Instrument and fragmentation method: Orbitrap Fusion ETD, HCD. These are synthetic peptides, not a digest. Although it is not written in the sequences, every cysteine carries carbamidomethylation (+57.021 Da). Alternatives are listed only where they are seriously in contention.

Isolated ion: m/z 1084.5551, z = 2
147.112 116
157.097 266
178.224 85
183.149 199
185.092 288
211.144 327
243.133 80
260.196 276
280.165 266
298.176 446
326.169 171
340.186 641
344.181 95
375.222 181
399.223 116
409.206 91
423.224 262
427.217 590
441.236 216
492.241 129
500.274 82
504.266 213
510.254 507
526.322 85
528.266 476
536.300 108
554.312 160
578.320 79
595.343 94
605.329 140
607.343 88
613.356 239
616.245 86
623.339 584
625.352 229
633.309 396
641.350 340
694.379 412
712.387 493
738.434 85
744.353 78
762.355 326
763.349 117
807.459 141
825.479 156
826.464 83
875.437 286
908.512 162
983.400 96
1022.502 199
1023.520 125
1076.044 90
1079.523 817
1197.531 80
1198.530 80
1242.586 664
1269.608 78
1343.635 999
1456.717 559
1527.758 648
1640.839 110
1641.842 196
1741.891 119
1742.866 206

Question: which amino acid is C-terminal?
K, that is, lysine.

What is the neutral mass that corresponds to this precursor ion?
2167.096 Da. Working: subtract the proton mass 1.00728 from the m/z, then multiply by 2.

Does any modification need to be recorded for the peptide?
None to report.

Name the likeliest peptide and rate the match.
SPLETLALTYGFLEEEDLK
Match confidence: near certain, 99%
Lower-ranked matches: none

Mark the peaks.
147.112 -> y1, 260.196 -> y2, 375.222 -> y3, 504.266 -> y4, 633.309 -> y5, 762.355 -> y6, 875.437 -> y7, 1022.502 -> y8, 1079.523 -> y9, 1242.586 -> y10, 1343.635 -> y11, 1456.717 -> y12, 1527.758 -> y13, 1640.839 -> y14, 1741.891 -> y15, 185.092 -> b2, 298.176 -> b3, 427.217 -> b4, 528.266 -> b5, 641.350 -> b6, 712.387 -> b7, 280.165 -> b3-H2O, 409.206 -> b4-H2O, 510.254 -> b5-H2O, 623.339 -> b6-H2O, 694.379 -> b7-H2O, 807.459 -> b8-H2O, 908.512 -> b9-H2O, 157.097 -> a2, 399.223 -> a4, 500.274 -> a5, 613.356 -> a6, 1076.044 -> precursor-NH3^2, 183.149 -> int(PL-CO), 211.144 -> int(PL), 243.133 -> int(LE), 326.169 -> int(LET-H2O), 340.186 -> int(PLE), 344.181 -> int(LET), 441.236 -> int(PLET), 554.312 -> int(PLETL), 625.352 -> int(PLETLA), 763.349 -> y6 M+1, 1023.520 -> y8 M+1, 1641.842 -> y14 M+1, 1742.866 -> y15 M+1

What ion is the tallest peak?
m/z 1343.635 is identified as y11, representing the last 11 residues (TYGFLEEEDLK), charge 1+.

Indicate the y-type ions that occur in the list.
y1, y2, y3, y4, y5, y6, y7, y8, y9, y10, y11, y12, y13, y14 and y15.